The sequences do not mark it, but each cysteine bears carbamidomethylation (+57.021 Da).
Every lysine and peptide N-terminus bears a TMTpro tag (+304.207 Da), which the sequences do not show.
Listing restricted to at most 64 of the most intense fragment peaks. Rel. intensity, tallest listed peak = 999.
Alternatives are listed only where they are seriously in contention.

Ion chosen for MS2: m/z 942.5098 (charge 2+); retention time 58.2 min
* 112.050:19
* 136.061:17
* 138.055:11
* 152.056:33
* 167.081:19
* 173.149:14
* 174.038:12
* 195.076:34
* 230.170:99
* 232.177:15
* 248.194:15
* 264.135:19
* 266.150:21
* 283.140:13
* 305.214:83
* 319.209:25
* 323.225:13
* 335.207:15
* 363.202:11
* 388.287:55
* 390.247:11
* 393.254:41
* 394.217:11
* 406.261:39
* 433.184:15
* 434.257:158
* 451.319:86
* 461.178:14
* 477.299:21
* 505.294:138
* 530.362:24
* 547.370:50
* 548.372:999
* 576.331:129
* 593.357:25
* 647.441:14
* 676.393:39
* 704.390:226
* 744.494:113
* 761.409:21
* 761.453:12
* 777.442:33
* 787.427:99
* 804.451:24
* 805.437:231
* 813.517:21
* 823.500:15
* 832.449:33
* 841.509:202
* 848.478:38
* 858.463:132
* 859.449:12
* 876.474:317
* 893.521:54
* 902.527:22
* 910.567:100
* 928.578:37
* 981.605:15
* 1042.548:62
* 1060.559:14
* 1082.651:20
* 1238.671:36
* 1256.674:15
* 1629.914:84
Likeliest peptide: EAAQTAPS[Phospho]PVPK
ID confidence: 0.99
PTMs: phosphorylation on S8
Bonds covered: 10 of 11
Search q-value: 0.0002
Protein: G1/S-specific cyclin-D3 (Ccnd3, P30282)
Neutral mass: 1883.005 Da
Peak annotations:
* 112.050:19 ?
* 136.061:17 ?
* 138.055:11 ?
* 152.056:33 ?
* 167.081:19 ?
* 173.149:14 ?
* 174.038:12 ?
* 195.076:34 ?
* 230.170:99 ?
* 232.177:15 ?
* 248.194:15 ?
* 264.135:19 ?
* 266.150:21 ?
* 283.140:13 ?
* 305.214:83 tag ion
* 319.209:25 ?
* 323.225:13 ?
* 335.207:15 ?
* 363.202:11 ?
* 388.287:55 ?
* 390.247:11 ?
* 393.254:41 ?
* 394.217:11 ?
* 406.261:39 a1+
* 433.184:15 ?
* 434.257:158 b1+
* 451.319:86 y1+
* 461.178:14 internal PS[Phospho]PV
* 477.299:21 a2+
* 505.294:138 b2+
* 530.362:24 y2-H2O+
* 547.370:50 ?
* 548.372:999 y2+
* 576.331:129 b3+
* 593.357:25 ?
* 647.441:14 y3+
* 676.393:39 a4+
* 704.390:226 b4+
* 744.494:113 y4+
* 761.409:21 ?
* 761.453:12 ?
* 777.442:33 a5+
* 787.427:99 b5-H2O+
* 804.451:24 ?
* 805.437:231 b5+
* 813.517:21 y5-H3PO4+
* 823.500:15 ?
* 832.449:33 ?
* 841.509:202 ?
* 848.478:38 a6+
* 858.463:132 b6-H2O+
* 859.449:12 b6-NH3+
* 876.474:317 b6+
* 893.521:54 precursor-H3PO4++
* 902.527:22 ?
* 910.567:100 y6-H3PO4+
* 928.578:37 ?
* 981.605:15 y7-H3PO4+
* 1042.548:62 b8-H3PO4+
* 1060.559:14 ?
* 1082.651:20 y8-H3PO4+
* 1238.671:36 b10-H3PO4+
* 1256.674:15 ?
* 1629.914:84 ?

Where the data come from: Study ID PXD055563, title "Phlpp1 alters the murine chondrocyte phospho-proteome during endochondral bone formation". Sample source (organism): Mus musculus. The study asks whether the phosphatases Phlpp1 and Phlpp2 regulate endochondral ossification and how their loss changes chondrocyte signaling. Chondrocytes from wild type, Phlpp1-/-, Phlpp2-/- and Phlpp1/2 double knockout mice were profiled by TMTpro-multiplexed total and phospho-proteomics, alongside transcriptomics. Sample details: material: chondrocytes; extract: phosphopeptide enriched (Fe-NTA); fraction: 04. The sample was digested using trypsin. The peptides were measured on Orbitrap Fusion Lumos.